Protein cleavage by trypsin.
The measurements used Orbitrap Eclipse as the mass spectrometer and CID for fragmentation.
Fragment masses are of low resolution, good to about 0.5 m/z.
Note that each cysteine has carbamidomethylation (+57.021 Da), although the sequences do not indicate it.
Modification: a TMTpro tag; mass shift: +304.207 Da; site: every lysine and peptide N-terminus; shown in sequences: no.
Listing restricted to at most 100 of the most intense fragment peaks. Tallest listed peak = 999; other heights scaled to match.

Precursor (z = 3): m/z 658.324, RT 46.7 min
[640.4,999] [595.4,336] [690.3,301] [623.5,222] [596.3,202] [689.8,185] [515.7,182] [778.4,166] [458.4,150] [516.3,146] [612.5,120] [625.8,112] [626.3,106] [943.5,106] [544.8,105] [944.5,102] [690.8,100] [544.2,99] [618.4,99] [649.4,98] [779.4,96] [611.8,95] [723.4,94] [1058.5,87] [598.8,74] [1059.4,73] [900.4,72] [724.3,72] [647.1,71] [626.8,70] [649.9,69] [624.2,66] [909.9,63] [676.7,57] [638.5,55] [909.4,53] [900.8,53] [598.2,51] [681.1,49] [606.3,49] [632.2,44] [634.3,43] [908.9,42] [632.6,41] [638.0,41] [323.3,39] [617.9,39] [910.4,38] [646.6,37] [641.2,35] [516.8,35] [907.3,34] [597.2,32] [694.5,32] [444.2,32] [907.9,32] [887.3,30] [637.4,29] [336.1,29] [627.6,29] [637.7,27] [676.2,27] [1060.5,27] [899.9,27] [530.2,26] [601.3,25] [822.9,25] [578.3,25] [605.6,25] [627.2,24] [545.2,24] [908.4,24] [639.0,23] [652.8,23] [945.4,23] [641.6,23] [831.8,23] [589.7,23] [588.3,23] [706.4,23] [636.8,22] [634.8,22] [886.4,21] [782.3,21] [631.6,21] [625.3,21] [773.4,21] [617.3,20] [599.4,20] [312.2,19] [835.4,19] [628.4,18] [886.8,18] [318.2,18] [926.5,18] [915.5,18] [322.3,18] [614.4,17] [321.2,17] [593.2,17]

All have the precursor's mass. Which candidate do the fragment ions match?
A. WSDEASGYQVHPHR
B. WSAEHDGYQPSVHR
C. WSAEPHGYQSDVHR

B

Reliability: 99%
Annotation: 312.2 [y2]; 595.4 [y5]; 723.4 [y6]; 886.4 [y7]; 943.5 [y8]; 1058.5 [y9]; 649.4 [b3]; 778.4 [b4]; 915.5 [b5]; 458.4 [b5^2+]; 515.7 [b6^2+]; 544.8 [b7^2+]; 625.8 [b8^2+]; 690.3 [b9^2+]; 779.4 [b4 13C]; 1059.4 [y9 13C]